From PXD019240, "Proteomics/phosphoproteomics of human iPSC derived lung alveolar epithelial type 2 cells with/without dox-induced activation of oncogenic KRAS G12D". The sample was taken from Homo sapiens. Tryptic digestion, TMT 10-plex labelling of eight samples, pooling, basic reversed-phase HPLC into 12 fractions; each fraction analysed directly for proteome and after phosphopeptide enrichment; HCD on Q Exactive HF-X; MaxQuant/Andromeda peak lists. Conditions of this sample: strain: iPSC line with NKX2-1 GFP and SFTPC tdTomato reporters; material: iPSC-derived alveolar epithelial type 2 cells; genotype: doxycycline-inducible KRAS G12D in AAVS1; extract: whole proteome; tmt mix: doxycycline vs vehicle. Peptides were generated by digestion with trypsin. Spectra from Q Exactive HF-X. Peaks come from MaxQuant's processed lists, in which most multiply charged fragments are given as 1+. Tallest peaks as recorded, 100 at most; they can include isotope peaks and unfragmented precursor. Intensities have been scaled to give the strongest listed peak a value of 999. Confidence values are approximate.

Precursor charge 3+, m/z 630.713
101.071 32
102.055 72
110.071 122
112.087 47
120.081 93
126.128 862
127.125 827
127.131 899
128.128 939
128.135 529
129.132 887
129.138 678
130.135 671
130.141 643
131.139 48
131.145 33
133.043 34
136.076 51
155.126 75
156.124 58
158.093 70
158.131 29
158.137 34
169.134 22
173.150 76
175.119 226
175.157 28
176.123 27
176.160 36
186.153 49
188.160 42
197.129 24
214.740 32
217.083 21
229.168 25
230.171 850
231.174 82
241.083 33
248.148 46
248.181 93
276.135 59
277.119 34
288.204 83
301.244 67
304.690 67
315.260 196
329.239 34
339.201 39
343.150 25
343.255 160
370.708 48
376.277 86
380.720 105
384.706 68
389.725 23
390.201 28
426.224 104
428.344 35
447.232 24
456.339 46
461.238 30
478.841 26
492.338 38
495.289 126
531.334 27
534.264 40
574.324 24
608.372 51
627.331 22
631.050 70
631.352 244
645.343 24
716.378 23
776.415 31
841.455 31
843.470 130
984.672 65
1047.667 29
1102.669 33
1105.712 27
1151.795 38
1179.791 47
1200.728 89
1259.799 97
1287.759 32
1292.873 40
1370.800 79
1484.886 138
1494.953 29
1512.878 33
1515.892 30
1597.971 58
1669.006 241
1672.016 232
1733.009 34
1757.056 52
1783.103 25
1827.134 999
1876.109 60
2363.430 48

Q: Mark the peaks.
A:
ion	m/z
y1 +R	175.119
y5	447.232
y6 +S	534.264
y9 +PVL	843.470
y10 +K(+229.16)	1200.728
y11 +S	1287.759
b1 +(+229.16)-I	343.255
b2 +L	456.339
b5 +M(+15.99)SK(+229.16)	1047.667
y1-NH3	158.093
y12-CH4SO	1370.800
b7-CH4SO	1179.791
b8-CH4SO	1292.873
a1	315.260
a2	428.344
R-NH3 immonium	112.087
intact tag	230.171
reporter	126.128
reporter	127.125
reporter	127.131
reporter	128.128
reporter	128.135
reporter	129.132
reporter	129.138
reporter	130.135
reporter	130.141
reporter	131.139
reporter	131.145
y1 iso1	176.123
intact tag iso1	231.174

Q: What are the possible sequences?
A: {"(+229.16)-ILM(+15.99)SK(+229.16)PVLSGGTGR": 0.99}

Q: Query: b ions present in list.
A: b1, b2 and b5.

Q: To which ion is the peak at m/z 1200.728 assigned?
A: Ion y10 is the peak at m/z 1200.728: the last 10 residues (KPVLSGGTGR), charge 1+.